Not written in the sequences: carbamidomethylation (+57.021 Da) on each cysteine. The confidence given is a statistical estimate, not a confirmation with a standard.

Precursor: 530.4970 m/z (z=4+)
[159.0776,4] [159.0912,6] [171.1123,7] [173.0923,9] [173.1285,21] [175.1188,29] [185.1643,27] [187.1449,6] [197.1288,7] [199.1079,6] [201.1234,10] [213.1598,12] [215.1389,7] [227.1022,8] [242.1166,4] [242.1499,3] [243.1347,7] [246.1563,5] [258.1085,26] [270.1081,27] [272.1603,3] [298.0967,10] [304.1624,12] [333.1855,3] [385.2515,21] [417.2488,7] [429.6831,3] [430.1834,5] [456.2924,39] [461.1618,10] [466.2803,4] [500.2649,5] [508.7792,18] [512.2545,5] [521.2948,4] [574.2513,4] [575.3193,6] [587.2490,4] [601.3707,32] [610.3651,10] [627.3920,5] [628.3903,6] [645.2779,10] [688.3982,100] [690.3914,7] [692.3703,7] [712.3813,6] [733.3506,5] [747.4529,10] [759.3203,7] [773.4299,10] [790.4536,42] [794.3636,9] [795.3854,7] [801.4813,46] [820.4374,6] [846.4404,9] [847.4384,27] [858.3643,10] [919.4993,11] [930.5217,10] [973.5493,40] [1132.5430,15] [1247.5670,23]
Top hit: CHYLANIDGSEFHELASR, probability 0.90
PTMs: only the fixed ones | Formula: C91H135N27O30S | Precursor mass error: +0.0 ppm | Backbone bonds with an ion: 11 of 17 | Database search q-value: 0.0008 | Protein match: Glucose-6-phosphate isomerase (pgi, Q9HV67) | Location: 182-199 | Organism: Pseudomonas aeruginosa | Residues the ladder does not order: C1-H2, G9-F12, E14-L15, A16-S17
Fragment assignments: {"y_1+": 175.12, "b_2+": 298.10, "y_3+": 333.19, "b_3+": 461.16, "b_4+": 574.25, "y_5+": 575.32, "b_5+": 645.28, "y_6+": 712.38, "b_6+": 759.32, "y_10+": 1132.54, "y_11+": 1247.57}

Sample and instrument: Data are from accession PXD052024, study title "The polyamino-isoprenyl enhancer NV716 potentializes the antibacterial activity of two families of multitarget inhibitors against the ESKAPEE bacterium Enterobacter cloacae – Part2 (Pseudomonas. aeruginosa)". The sample was taken from Pseudomonas aeruginosa BWHPSA046. Conditions of this sample: strain: PAO1; material: total cell lysate; extract: streptavidin enrichment of desthiobiotin-clicked proteins. Digested with trypsin. Analysis was carried out on Q Exactive Plus. Charge deconvolution was applied to those fragments whose charge was readable.